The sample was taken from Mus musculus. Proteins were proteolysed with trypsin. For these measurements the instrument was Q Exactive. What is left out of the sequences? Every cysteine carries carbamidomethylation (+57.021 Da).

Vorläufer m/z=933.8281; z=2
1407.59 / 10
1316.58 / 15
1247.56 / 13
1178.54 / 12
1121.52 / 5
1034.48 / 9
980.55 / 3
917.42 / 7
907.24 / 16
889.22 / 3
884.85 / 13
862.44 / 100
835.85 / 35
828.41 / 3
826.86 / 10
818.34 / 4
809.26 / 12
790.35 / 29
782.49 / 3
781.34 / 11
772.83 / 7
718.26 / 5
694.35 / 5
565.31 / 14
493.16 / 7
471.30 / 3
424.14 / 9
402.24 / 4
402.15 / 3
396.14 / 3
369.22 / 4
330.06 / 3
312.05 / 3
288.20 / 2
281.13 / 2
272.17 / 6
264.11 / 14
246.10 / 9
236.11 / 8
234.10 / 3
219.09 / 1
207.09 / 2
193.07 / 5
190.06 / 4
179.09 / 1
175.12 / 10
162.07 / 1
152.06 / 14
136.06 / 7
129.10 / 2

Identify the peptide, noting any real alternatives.
1. GS[+79.9663]HCS[+79.9663]GSGDPAEYNLR (99%)

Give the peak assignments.
ion	m/z
y7	862.44
b9-H3PO4	907.24
b3-H3PO4	264.11
y4	565.31
y12-H3PO4	1247.56
y11	1178.54
y13-H3PO4	1407.59
y1	175.12
b4-H3PO4	424.14
y9	1034.48
y14-H3PO4++	772.83
y5	694.35
y10	1121.52
y3	402.24
y2	288.20

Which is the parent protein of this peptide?
Prelamin-A/C (Lmna, P48678), residues 569 to 584 (other genes whose proteins hold it: 1).

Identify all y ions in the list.
y1, y2, y3, y4, y5, y7, y9, y10 and y11.